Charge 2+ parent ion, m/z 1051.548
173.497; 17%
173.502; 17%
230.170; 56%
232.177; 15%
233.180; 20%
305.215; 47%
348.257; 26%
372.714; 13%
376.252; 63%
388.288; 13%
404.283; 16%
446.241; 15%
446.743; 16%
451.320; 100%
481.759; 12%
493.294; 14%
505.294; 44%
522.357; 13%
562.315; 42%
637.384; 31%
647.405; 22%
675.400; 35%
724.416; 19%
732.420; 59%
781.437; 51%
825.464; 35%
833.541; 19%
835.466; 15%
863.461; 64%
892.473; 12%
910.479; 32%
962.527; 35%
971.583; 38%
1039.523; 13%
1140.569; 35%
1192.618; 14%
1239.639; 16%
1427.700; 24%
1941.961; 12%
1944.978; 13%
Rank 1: (tmtpro)-AEGLGMVTEEGSGEK(tmtpro), probability 99%
Share of listed intensity explained: 69% | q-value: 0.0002 | Protein's organism: Rattus norvegicus | Neutral mass: 2101.081 Da | Residues the ladder does not order: G13-E14
Assigned peaks:
- y1, 451.32
- b6, 863.46
- b1, 376.25
- b5, 732.42
- y5, 781.44
- cleaved tag, 305.22
- b2, 505.29
- b3, 562.32
- b7, 962.53
- y8, 1140.57
- b4, 675.40
- y6, 910.48
- y3, 637.38
- a1, 348.26
- y11, 1427.70
- a4, 647.41
- y4, 724.42
- y9, 1239.64
- a6, 835.47
- b9, 1192.62
- y7, 1039.52
- y6-H2O, 892.47

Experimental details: Sample origin: Rattus norvegicus. Sample conditions: material: whole brain. Cleavage enzyme: trypsin. The peptide ions were fragmented by HCD; the mass spectrometer was Orbitrap Fusion.